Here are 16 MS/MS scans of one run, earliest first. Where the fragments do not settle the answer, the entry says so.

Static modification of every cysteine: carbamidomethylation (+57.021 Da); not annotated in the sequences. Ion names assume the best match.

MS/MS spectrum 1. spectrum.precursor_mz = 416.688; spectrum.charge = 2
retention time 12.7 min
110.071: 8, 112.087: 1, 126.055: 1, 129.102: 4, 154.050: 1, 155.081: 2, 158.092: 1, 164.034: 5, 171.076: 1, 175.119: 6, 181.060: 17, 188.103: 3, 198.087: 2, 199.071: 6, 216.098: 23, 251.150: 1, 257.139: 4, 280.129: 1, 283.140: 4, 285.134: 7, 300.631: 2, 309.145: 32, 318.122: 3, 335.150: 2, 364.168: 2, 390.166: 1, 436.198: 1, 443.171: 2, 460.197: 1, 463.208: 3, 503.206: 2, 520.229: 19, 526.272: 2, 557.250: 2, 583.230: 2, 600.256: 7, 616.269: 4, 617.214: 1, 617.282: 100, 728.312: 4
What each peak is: 175.12 (y1), 335.15 (y2), 463.21 (y3), 520.23 (y4), 617.28 (y5), 309.15 (y5²⁺), 216.10 (b2), 158.09 (y1-NH3), 318.12 (y2-NH3), 503.21 (y4-NH3), 600.26 (y5-NH3), 300.63 (y5-NH3²⁺), 728.31 (y6-NH3), 198.09 (b2-H2O), 199.07 (b2-NH3), 188.10 (a2), 155.08 (internal PG), 283.14 (internal QPG), 443.17 (internal PGQC), 112.09 (imm. R-NH3)
Peptide call: SQPGQCR, probability 95%
Intensity explained: 77%
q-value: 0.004

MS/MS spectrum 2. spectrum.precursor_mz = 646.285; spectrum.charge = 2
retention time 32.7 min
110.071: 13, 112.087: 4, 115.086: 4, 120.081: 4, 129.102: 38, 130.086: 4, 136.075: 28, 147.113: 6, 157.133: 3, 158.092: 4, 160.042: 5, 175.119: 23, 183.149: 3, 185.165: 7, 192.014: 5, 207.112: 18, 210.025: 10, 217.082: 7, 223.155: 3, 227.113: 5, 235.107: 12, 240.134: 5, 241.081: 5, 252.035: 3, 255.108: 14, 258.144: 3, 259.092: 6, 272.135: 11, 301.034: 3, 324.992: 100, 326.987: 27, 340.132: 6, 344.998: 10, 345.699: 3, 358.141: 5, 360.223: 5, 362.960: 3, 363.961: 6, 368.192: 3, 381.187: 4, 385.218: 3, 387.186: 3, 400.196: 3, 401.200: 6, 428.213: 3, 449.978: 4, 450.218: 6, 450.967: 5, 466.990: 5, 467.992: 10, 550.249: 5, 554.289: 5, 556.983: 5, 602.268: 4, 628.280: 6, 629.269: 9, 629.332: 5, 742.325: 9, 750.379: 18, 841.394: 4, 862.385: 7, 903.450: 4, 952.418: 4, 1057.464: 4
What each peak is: 450.22 (y4), 742.33 (y6), 841.39 (y7), 1057.46 (y9), 235.11 (b2), 550.25 (b5), 952.42 (y8-H2O), 207.11 (a2), 136.08 (imm. Y)
Peptide call: YASEVYEKESS, probability 55%; else other, probability 45%

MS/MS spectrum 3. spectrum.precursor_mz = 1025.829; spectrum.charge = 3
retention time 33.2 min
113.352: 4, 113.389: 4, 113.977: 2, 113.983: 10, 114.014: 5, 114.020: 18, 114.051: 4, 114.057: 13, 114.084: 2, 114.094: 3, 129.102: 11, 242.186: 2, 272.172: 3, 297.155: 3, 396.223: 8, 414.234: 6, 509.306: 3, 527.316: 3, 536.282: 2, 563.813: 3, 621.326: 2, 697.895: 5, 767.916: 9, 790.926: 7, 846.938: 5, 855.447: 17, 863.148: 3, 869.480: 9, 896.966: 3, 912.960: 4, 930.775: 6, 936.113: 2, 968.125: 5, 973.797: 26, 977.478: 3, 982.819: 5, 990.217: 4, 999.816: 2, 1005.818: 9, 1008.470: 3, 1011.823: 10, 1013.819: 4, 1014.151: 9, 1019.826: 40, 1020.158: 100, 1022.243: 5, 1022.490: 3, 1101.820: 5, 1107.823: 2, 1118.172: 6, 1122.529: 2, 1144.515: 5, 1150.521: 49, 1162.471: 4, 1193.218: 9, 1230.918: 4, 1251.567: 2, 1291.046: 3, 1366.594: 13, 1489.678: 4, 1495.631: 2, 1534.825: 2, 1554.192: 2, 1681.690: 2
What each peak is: 272.17 (y2), 697.90 (y11²⁺), 790.93 (y13²⁺), 855.45 (y14²⁺), 912.96 (y15²⁺), 977.48 (y16²⁺), 982.82 (y24³⁺), 1122.53 (b9), 1251.57 (b10), 1366.59 (b11), 1495.63 (b12), 1681.69 (b14), 846.94 (y14-NH3²⁺), 1019.83 (parent-H2O³⁺), 1020.16 (parent-NH3³⁺)
Peptide call: ERQQHGEKEEDEGEQPRPFPFPRPR, probability 90%
Intensity explained: 40%
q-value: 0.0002

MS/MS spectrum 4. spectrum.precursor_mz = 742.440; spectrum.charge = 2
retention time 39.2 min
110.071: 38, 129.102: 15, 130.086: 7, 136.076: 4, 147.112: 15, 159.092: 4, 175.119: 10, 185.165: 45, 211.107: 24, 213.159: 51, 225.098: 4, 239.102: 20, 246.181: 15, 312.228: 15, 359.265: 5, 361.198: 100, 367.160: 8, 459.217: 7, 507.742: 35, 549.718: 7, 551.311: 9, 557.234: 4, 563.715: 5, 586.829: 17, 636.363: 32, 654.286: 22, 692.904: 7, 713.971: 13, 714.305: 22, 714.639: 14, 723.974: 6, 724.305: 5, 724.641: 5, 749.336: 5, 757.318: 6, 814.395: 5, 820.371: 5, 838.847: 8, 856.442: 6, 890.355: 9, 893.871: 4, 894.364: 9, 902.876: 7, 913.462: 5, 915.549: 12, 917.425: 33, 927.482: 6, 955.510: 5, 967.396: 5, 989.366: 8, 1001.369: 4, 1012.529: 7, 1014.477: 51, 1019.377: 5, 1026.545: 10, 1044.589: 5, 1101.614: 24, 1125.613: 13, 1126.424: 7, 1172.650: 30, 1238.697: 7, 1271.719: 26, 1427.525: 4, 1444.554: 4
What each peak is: 147.11 (y1), 246.18 (y2), 359.27 (y3), 915.55 (y8), 1044.59 (y9), 1101.61 (y10), 551.31 (y10²⁺), 1172.65 (y11), 586.83 (y11²⁺), 1271.72 (y12), 636.36 (y12²⁺), 692.90 (y13²⁺), 213.16 (b2), 312.23 (b3), 1012.53 (b10), 1125.61 (b11), 1238.70 (b12), 129.10 (y1-H2O), 130.09 (y1-NH3), 185.17 (a2)
Peptide call: VIVAGEGEKEIIVK, probability 99%
Intensity explained: 39%
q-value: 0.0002

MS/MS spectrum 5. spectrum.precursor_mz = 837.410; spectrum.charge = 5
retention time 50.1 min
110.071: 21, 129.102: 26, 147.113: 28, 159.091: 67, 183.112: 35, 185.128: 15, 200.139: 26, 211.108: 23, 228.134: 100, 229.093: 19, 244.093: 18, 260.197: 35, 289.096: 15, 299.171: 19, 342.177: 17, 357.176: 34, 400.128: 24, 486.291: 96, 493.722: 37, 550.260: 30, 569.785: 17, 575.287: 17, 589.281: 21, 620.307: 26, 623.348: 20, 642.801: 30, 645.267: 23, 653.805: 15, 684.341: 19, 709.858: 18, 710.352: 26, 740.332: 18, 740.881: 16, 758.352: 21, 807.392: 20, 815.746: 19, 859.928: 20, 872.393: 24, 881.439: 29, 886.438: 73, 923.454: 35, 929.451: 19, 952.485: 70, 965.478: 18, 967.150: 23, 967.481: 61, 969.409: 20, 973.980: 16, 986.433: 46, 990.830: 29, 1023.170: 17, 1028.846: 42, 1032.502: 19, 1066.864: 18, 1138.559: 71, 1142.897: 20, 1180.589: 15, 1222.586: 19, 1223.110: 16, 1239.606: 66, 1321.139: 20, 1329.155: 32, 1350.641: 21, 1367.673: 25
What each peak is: 147.11 (y1), 260.20 (y2), 486.29 (y4), 623.35 (y5), 952.49 (y8), 1138.56 (y9), 569.79 (y9²⁺), 1239.61 (y10), 620.31 (y10²⁺), 1367.67 (y11), 684.34 (y11²⁺), 740.88 (y12²⁺), 1223.11 (y21²⁺), 815.75 (y21³⁺), 1329.16 (y23²⁺), 886.44 (y23³⁺), 929.45 (y24³⁺), 967.15 (y25³⁺), 990.83 (y26³⁺), 1028.85 (y27³⁺), 228.13 (b2), 357.18 (b3), 645.27 (b5), 758.35 (b6), 872.39 (b7), 986.43 (b8), 129.10 (y1-H2O), 1222.59 (y10-NH3), 1350.64 (y11-NH3), 211.11 (b2-NH3), 740.33 (b6-H2O), 969.41 (b8-NH3), 200.14 (a2), 185.13 (internal AL), 229.09 (internal NN), 244.09 (internal NE), 289.10 (internal CQ), 299.17 (internal LNA), 342.18 (internal LNN), 110.07 (imm. H), 159.09 (imm. W), 967.48 (y25³⁺ isotope)
Peptide call: LNECQLNNLNALEPDHRVESEGGLIQTWNSQHPELK, probability 99%
Intensity explained: 74%
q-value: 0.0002

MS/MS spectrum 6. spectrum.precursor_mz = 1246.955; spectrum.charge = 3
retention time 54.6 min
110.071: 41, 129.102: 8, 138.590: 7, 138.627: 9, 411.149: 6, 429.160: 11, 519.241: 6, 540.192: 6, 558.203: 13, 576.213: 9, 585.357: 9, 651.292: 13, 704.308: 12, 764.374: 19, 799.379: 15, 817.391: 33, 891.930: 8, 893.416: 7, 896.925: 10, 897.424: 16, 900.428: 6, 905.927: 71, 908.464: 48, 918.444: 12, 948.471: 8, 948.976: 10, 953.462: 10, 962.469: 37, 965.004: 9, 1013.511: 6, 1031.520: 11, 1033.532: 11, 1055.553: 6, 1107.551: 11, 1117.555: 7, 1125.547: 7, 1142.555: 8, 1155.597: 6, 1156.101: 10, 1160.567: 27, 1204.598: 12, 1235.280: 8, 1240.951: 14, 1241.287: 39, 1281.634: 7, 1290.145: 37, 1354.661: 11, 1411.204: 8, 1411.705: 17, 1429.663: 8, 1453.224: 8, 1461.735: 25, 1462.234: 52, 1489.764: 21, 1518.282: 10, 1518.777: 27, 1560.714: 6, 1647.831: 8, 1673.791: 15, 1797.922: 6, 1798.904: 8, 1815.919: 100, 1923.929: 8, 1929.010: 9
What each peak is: 519.24 (y4), 1489.76 (y12), 1647.83 (y14), 1815.92 (y16), 908.46 (y16²⁺), 1929.01 (y17), 965.00 (y17²⁺), 1033.53 (y18²⁺), 1155.60 (y20²⁺), 1290.15 (y23²⁺), 1354.66 (y24²⁺), 1411.20 (y25²⁺), 1461.74 (y26²⁺), 1518.28 (y27²⁺), 576.21 (b5), 704.31 (b6), 817.39 (b7), 918.44 (b8), 1031.52 (b9), 1160.57 (b10), 1429.66 (b13), 1560.71 (b14), 1673.79 (b15), 905.93 (b16²⁺), 1923.93 (b17), 962.47 (b17²⁺), 1125.55 (b21²⁺), 129.10 (y1-H2O), 1797.92 (y16-H2O), 1798.90 (y16-NH3), 1204.60 (y21-NH3²⁺), 1281.63 (y23-NH3²⁺), 1453.22 (y26-NH3²⁺), 429.16 (b4-H2O), 558.20 (b5-H2O), 799.38 (b7-H2O), 900.43 (b8-H2O), 1013.51 (b9-H2O), 1142.56 (b10-H2O), 896.93 (b16-H2O²⁺), 953.46 (b17-H2O²⁺), 1240.95 (parent-H2O³⁺), 1241.29 (parent-NH3³⁺), 651.29 (internal PGDMIH), 110.07 (imm. H), 897.42 (b16-H2O²⁺ isotope), 1156.10 (y20²⁺ isotope), 1411.71 (y25²⁺ isotope), 1462.23 (y26²⁺ isotope), 1518.78 (y27²⁺ isotope)
Peptide call: ESETEKITLEPGDMIHIPAGTPLYIVNRDENEK, probability 90%
Intensity explained: 88%
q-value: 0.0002

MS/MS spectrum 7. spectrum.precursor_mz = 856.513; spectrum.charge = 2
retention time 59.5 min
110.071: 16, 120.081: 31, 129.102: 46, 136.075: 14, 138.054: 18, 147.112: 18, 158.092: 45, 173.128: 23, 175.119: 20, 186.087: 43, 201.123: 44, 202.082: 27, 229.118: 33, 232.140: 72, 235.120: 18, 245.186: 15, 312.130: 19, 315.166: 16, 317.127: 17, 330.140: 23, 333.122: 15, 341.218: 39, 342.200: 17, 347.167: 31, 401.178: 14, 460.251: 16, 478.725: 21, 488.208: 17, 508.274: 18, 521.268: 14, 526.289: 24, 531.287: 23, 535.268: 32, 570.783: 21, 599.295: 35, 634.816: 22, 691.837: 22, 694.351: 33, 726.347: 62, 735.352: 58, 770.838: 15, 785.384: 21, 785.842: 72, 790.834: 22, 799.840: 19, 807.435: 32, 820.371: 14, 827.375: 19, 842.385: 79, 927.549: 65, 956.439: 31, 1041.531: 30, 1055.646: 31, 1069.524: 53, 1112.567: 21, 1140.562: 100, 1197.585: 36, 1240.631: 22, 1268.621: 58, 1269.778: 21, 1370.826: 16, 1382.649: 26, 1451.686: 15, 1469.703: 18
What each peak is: 147.11 (y1), 927.55 (y8), 1055.65 (y9), 1269.78 (y11), 1370.83 (y12), 229.12 (b2), 342.20 (b3), 129.10 (y1-H2O), 526.29 (b5-H2O), 201.12 (a2)
Peptide call: DILTTIKPELLQSLK, probability 85%; else other, probability 15%
Intensity explained: 16%
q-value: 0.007

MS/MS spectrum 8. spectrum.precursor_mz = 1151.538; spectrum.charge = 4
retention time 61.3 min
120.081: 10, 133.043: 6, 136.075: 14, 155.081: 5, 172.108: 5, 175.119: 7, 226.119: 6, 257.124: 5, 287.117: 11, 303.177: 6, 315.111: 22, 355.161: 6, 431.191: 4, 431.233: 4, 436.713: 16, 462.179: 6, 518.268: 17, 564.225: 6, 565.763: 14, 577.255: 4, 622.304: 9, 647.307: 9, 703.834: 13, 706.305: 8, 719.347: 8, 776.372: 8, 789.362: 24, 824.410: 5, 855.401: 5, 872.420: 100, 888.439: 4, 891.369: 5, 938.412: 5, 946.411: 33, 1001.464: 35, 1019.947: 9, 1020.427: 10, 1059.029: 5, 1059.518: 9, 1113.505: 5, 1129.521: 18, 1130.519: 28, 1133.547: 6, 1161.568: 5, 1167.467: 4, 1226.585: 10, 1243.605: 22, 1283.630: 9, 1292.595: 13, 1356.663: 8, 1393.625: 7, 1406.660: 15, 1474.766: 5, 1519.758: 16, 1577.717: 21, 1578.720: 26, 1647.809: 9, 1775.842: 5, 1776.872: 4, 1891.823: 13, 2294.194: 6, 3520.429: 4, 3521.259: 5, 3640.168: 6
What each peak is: 175.12 (y1), 303.18 (y2), 431.23 (y3), 518.27 (y4), 647.31 (y5), 872.42 (y7), 436.71 (y7²⁺), 1129.52 (y9), 1292.60 (y10), 1393.63 (y11), 1577.72 (y13), 789.36 (y13²⁺), 1891.82 (y16), 946.41 (y16²⁺), 1019.95 (y17²⁺), 719.35 (b6), 776.37 (b7), 1130.52 (b10), 565.76 (b10²⁺), 1243.61 (b11), 622.30 (b11²⁺), 1406.66 (b12), 703.83 (b12²⁺), 1519.76 (b13), 1647.81 (b14), 824.41 (b14²⁺), 888.44 (b15²⁺), 1059.03 (b19²⁺), 1226.59 (b22²⁺), 1356.66 (b24²⁺), 855.40 (b8-H2O), 1113.51 (b10-NH3), 155.08 (internal GP), 226.12 (internal PQ), 257.12 (internal QQ), 315.11 (internal PGC), 355.16 (internal PQE), 462.18 (internal FPGC), 706.31 (internal PSTYQE), 120.08 (imm. F), 133.04 (imm. C(cam)), 136.08 (imm. Y), 1578.72 (y13 isotope)
Peptide call: RPSYTNGPQEIYIQQGNGIFGMIFPGCPSTYQEPQESQQR, probability 99%
Intensity explained: 79%
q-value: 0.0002

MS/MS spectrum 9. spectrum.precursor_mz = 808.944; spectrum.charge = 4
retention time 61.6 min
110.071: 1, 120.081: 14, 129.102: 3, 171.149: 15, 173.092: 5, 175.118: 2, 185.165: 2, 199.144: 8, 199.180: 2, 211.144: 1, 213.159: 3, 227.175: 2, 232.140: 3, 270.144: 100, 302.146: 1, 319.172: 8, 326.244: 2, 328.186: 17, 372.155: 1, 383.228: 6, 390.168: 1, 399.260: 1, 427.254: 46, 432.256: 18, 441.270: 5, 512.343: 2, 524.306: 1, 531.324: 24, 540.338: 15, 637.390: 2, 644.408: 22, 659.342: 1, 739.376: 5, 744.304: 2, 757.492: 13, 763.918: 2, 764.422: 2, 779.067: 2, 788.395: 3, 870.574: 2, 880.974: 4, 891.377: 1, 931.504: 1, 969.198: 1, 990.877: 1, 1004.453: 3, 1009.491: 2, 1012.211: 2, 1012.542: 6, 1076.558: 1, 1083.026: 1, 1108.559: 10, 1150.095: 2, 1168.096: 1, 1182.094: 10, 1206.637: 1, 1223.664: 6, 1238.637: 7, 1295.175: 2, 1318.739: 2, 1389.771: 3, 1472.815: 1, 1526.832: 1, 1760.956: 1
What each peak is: 175.12 (y1), 232.14 (y2), 319.17 (y3), 432.26 (y4), 531.32 (y5), 644.41 (y6), 757.49 (y7), 870.57 (y8), 1318.74 (y12), 1389.77 (y13), 1526.83 (y14), 763.92 (y14²⁺), 1760.96 (y16), 880.97 (y16²⁺), 1223.66 (y22²⁺), 931.50 (y25³⁺), 969.20 (y26³⁺), 1012.21 (y27³⁺), 199.14 (b2), 328.19 (b3), 441.27 (b4), 659.34 (b6), 1472.82 (b13), 1108.56 (b20²⁺), 739.38 (b20³⁺), 1182.09 (b21²⁺), 788.40 (b21³⁺), 1238.64 (b22²⁺), 1295.18 (b23²⁺), 302.15 (y3-NH3), 524.31 (b5-CH4SO), 171.15 (a2), 185.17 (internal LV-CO), 199.18 (internal LL-CO), 211.14 (internal LP), 213.16 (internal LV), 227.18 (internal LL), 326.24 (internal LLV), 390.17 (internal ELM(ox)), 110.07 (imm. H), 120.08 (imm. F), 764.42 (y14²⁺ isotope), 1012.54 (y27³⁺ isotope)
Peptide call: VVELM(ox)AKPNTLFLPHHADADFLLLVLSGR, probability 99%
Intensity explained: 54%
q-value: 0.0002

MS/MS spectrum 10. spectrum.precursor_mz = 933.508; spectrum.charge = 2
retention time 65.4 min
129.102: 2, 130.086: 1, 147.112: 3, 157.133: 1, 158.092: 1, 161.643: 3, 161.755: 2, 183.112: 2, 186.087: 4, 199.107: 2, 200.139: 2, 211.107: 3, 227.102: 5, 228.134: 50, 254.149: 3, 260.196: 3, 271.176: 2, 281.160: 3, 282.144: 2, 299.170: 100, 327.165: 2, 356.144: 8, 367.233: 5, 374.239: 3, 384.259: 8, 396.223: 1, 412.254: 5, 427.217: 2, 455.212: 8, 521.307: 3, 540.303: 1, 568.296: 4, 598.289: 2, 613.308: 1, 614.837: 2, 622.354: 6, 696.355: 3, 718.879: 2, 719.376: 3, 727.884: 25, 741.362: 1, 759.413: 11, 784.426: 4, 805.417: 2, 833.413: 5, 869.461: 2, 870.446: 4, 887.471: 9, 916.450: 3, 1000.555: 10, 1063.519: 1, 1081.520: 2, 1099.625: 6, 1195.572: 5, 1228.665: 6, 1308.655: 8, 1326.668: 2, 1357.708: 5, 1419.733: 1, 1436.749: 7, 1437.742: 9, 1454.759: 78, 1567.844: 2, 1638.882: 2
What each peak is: no ion series assigned
Peptide call: none found

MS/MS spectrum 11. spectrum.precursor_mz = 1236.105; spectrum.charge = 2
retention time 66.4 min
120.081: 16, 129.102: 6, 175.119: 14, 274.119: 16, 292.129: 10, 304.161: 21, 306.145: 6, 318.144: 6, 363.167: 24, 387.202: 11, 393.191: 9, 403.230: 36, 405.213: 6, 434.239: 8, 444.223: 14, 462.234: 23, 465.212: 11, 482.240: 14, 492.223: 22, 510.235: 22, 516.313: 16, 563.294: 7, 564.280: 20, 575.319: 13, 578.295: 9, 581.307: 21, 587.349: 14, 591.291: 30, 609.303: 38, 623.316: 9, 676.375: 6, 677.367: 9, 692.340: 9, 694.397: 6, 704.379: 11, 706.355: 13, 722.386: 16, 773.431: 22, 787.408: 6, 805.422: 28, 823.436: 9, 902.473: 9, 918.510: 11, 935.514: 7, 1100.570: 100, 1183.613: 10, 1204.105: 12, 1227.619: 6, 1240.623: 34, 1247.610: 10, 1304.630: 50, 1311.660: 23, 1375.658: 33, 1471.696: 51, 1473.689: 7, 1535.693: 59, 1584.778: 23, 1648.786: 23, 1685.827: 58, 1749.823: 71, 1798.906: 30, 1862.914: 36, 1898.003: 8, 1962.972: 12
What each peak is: 175.12 (y1), 304.16 (y2), 403.23 (y3), 516.31 (y4), 587.35 (y5), 773.43 (y6), 902.47 (y7), 1100.57 (y9), 1247.61 (y10), 1304.63 (y11), 1375.66 (y12), 1535.69 (y13), 1648.79 (y14), 1749.82 (y15), 1862.91 (y16), 292.13 (b3), 510.24 (b5), 609.30 (b6), 722.39 (b7), 823.44 (b8), 1183.61 (y10-CH4SO), 1471.70 (y13-CH4SO), 1584.78 (y14-CH4SO), 1685.83 (y15-CH4SO), 1798.91 (y16-CH4SO), 274.12 (b3-H2O), 492.22 (b5-H2O), 591.29 (b6-H2O), 704.38 (b7-H2O), 805.42 (b8-H2O), 918.51 (b9-H2O), 482.24 (a5), 581.31 (a6), 694.40 (a7), 1204.11 (parent-CH4SO²⁺), 306.15 (internal SFA), 363.17 (internal GSFA), 405.21 (internal SFAV), 120.08 (imm. F)
Peptide call: FGSFAVITLCAGM(ox)PTEWAIVER, probability 99%
Intensity explained: 78%
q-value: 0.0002

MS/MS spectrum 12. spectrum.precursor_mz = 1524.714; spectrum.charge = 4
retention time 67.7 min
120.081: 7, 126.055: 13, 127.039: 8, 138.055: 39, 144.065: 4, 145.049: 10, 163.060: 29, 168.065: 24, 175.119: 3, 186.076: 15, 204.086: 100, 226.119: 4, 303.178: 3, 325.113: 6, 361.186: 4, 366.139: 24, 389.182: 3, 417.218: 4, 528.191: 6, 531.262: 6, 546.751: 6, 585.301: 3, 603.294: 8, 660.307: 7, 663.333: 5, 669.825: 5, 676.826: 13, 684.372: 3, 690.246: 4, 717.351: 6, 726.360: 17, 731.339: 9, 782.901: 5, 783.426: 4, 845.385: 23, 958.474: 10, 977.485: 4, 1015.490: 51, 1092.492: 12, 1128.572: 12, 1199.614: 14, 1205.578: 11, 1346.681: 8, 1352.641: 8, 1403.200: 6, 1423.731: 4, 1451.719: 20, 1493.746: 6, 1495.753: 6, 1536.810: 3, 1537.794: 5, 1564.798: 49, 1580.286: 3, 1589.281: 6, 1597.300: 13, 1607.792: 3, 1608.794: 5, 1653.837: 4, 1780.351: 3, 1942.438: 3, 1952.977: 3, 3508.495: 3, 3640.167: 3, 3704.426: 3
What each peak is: no ion series assigned
Peptide call: unknown

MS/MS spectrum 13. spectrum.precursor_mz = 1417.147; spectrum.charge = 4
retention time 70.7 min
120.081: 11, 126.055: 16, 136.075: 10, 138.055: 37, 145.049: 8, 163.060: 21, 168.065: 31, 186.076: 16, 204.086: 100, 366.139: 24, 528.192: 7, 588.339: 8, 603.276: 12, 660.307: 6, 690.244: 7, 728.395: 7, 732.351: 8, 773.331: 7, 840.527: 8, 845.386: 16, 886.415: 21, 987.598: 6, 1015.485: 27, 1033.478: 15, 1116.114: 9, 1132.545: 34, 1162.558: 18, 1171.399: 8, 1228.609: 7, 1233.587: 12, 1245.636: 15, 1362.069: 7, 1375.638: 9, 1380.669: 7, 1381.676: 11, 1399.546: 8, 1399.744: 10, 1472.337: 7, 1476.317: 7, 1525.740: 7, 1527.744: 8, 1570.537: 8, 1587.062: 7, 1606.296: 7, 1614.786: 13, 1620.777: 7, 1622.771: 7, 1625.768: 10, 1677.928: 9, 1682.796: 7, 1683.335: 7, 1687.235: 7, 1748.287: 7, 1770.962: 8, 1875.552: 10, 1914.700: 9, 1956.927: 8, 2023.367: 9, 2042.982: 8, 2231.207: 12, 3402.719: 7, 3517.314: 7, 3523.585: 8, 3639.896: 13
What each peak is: no ion series assigned
Peptide call: unassigned

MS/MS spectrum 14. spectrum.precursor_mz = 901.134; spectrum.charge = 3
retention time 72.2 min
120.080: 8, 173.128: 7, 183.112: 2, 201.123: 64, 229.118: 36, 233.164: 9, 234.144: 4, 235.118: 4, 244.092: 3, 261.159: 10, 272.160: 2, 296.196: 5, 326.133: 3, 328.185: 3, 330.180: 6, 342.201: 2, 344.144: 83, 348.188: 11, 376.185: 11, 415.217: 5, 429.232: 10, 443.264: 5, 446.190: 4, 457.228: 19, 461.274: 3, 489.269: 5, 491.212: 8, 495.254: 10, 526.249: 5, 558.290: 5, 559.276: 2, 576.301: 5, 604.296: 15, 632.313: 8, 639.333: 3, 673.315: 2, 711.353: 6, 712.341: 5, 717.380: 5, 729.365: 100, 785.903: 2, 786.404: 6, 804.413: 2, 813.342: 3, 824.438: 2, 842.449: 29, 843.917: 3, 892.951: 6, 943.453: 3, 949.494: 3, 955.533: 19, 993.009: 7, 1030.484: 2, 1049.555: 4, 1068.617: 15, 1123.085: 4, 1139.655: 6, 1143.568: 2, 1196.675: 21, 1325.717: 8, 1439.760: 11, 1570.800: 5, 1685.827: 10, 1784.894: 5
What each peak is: 234.14 (y2), 348.19 (y3), 495.25 (y4), 632.31 (y5), 729.37 (y6), 842.45 (y7), 955.53 (y8), 1068.62 (y9), 1139.66 (y10), 1196.68 (y11), 1325.72 (y12), 1439.76 (y13), 1570.80 (y14), 785.90 (y14²⁺), 1685.83 (y15), 1784.89 (y16), 892.95 (y16²⁺), 949.49 (y17²⁺), 993.01 (y18²⁺), 1049.56 (y19²⁺), 1123.09 (y20²⁺), 229.12 (b2), 344.14 (b3), 457.23 (b4), 604.30 (b5), 717.38 (b6), 804.41 (b7), 330.18 (y3-H2O), 711.35 (y6-H2O), 712.34 (y6-NH3), 824.44 (y7-H2O), 326.13 (b3-H2O), 786.40 (b7-H2O), 201.12 (a2), 429.23 (a4), 576.30 (a5), 233.16 (internal IF-CO), 235.12 (internal PH), 244.09 (internal NE), 261.16 (internal IF), 328.19 (internal IVD), 342.20 (internal LDI), 376.19 (internal DIF), 415.22 (internal SIVD), 461.27 (internal IFLS), 489.27 (internal LDIF), 120.08 (imm. F)
Peptide call: DLDIFLSIVDMNEGALLLPHFNSK, probability 99%
Intensity explained: 91%
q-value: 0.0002

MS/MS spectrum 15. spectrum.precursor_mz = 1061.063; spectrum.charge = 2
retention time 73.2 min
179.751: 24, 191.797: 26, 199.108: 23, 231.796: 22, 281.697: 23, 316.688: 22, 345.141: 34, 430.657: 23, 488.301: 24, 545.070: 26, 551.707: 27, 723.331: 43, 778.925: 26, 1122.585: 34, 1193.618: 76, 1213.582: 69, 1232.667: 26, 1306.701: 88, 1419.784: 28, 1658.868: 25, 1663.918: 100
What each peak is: 1122.59 (y10), 1193.62 (y11), 1306.70 (y12), 1419.78 (y13), 1663.92 (y15), 345.14 (b3)
Peptide call: QTDLPFLLAVEDVFSITGR, probability 90%
Intensity explained: 46%
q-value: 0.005

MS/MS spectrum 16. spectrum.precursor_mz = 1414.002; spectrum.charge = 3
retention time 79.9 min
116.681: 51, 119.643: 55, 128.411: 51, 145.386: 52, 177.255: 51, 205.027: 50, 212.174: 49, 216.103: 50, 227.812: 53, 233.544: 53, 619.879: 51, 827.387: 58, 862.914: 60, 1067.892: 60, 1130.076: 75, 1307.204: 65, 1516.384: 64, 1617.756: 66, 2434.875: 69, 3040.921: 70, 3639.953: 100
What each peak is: no ion series assigned
Peptide call: unassigned

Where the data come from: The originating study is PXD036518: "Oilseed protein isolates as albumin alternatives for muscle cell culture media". Conditions of this sample: organism: Glycine max; material: soybean protein isolate; extract: alkaline extraction, acid precipitation, soluble at pH 7.2, ultrafiltration 3 kDa. The protein sample was treated with trypsin for digestion. Instrument and fragmentation method: Orbitrap Exploris 480, HCD.